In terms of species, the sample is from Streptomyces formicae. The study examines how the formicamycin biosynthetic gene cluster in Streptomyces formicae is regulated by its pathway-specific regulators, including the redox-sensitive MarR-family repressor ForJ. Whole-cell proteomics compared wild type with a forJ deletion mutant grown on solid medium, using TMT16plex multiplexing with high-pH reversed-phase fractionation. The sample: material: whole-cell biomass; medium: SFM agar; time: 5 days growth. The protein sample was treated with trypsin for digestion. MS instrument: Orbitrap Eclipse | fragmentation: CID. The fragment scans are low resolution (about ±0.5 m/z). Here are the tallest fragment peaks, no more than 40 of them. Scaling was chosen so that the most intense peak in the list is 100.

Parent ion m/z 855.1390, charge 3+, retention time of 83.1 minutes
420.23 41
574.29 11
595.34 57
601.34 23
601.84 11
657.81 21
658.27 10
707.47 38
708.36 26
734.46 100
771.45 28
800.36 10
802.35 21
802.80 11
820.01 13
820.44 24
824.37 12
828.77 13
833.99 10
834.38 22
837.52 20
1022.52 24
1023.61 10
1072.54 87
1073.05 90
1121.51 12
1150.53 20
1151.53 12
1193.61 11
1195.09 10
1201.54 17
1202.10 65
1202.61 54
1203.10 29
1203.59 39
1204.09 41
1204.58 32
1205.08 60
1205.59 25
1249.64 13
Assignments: {"y9+": 1022.52, "y10+": 1150.53, "y11+": 1249.64, "y16++": 1073.05, "b1+": 420.23, "b5+": 1201.54, "b5++": 601.34, "b6++": 657.81, "b7++": 707.47, "b8++": 771.45, "b9++": 800.36, "b16++": 1195.09, "y7-H2O+": 834.38, "y9+ isotope": 1023.61}
Possible sequences:
- (+304.21)-DGK(+304.21)YEIVQGLSINEFSR - 0.99
Mass error: +0.5 ppm
Bond coverage: 7 of 16
Source protein: Malate dehydrogenase (mdh, A0A291QDZ5)
Taxon: Streptomyces formicae
Measured neutral mass: 2562.395 Da
Stretches of unproven order: G2-E5, L10-S16